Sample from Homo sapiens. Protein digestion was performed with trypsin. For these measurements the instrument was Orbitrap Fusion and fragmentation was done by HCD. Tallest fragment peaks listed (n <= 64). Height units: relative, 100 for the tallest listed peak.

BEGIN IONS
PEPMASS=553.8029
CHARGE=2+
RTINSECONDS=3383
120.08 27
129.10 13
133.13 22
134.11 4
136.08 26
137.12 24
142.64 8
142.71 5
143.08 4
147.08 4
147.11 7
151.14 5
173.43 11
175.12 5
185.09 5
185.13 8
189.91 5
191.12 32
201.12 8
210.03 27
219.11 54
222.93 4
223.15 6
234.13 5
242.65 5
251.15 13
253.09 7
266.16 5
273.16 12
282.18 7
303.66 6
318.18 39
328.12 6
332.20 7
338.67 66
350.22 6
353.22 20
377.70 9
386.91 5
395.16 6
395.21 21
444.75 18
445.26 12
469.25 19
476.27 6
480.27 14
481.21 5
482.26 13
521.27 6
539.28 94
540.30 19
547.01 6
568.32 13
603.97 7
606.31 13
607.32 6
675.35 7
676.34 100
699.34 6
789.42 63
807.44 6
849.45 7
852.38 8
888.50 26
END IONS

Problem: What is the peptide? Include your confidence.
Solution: FAVLHGEAPR[Label:13C(6)15N(4)]
How sure: 99%

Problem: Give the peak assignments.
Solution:
120.08	F immonium
185.13	y1
191.12	a2
219.11	b2
223.15	int(LH-CO)
251.15	int(LH)
282.18	y2
318.18	b3
338.67	y6^2+
350.22	int(VLH)
353.22	y3
377.70	b7^2+
395.16	int(HGEA)
395.21	y7^2+
444.75	y8^2+
480.27	y9^2+
482.26	y4
521.27	y5-H2O
539.28	y5
568.32	b5
676.34	y6
789.42	y7
888.50	y8

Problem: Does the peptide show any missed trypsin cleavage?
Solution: No missed cleavages.

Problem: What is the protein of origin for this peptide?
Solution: Eukaryotic translation initiation factor 3 subunit B (EIF3B, P55884), residues 577 to 586.

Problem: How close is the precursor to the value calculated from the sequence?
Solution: The error is +0.4 ppm relative to the theoretical m/z of 553.8027.